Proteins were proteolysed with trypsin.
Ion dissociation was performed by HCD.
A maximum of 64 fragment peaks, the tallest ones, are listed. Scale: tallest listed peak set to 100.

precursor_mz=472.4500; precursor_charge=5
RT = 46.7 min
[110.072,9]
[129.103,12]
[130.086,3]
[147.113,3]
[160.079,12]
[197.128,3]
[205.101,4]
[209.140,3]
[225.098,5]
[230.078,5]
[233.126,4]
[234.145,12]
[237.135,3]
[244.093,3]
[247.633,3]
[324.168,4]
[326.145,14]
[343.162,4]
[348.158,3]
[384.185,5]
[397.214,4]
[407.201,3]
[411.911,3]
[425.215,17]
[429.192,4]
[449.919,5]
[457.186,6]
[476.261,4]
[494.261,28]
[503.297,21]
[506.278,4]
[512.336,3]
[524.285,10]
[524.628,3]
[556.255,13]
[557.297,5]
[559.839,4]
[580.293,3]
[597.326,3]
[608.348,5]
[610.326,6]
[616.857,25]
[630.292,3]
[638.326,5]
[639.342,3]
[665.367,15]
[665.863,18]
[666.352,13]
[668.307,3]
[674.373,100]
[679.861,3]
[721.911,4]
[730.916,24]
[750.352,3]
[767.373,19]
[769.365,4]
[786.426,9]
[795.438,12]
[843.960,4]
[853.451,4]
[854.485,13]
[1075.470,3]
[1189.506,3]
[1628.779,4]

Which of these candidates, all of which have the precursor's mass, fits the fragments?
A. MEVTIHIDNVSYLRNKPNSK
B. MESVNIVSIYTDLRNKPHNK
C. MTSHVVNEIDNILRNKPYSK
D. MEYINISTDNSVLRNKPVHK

C
Tally of matched b and y ions: 2 for A, 1 for B, 15 for C and 2 for D.

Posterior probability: 0.99
Fragment annotation:
| m/z | ion |
|---|---|
| 147.113 | y1 |
| 234.145 | y2 |
| 397.214 | y3 |
| 494.261 | y4 |
| 247.633 | y4(2+) |
| 503.297 | y8(2+) |
| 559.839 | y9(2+) |
| 616.857 | y10(2+) |
| 674.373 | y11(2+) |
| 449.919 | y11(3+) |
| 730.916 | y12(2+) |
| 795.438 | y13(2+) |
| 457.186 | b4 |
| 556.255 | b5 |
| 769.365 | b7 |
| 129.103 | y1-H2O |
| 130.086 | y1-NH3 |
| 608.348 | y10-NH3(2+) |
| 665.367 | y11-H2O(2+) |
| 665.863 | y11-NH3(2+) |
| 721.911 | y12-H2O(2+) |
| 786.426 | y13-H2O(2+) |
| 205.101 | a2 |
| 429.192 | a4 |
| 209.140 | int(HV-CO) |
| 225.098 | int(SH) |
| 230.078 | int(DN) |
| 237.135 | int(HV) |
| 244.093 | int(NE) |
| 324.168 | int(SHV) |
| 326.145 | int(TSH) |
| 343.162 | int(VNE) |
| 348.158 | int(PYS) |
| 425.215 | int(TSHV) |
| 110.072 | imm H |